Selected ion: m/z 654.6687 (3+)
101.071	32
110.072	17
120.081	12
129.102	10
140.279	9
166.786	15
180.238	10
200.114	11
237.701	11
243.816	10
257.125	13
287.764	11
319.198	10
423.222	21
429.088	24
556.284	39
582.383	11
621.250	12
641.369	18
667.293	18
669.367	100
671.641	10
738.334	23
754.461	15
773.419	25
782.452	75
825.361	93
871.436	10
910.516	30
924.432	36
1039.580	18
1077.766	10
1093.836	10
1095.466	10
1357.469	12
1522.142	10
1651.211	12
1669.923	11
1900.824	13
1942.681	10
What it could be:
1. [+43.0058]-RLENLLQQVSAEDFEK (99%)
Chemical formula: C84H136N24O30
Protein: Dedicator of cytokinesis protein 8 (DOCK8, Q8NF50)
Residues: 209-224
Protein's organism: Homo sapiens
Neutral mass: 1960.984 Da
Identified fragments:
101.07 → imm. Q
120.08 → imm. F
129.10 → y1-H2O
200.11 → b1
257.13 → QQ internal
423.22 → y3
556.28 → b4
641.37 → a5
667.29 → y5
669.37 → b5
738.33 → y6
754.46 → a6
782.45 → b6
825.36 → y7
910.52 → b7
924.43 → y8

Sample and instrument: The sample under study is from Homo sapiens. Experimental condition: clinical group: histologically normal; time: adult; material: CD4+ T cells; extract: basic reversed-phase peptide fractionation; method: basic reversed-phase fractionation, LTQ Orbitrap Velos; fraction: 12. The digestion used trypsin. Ions fragmented via HCD.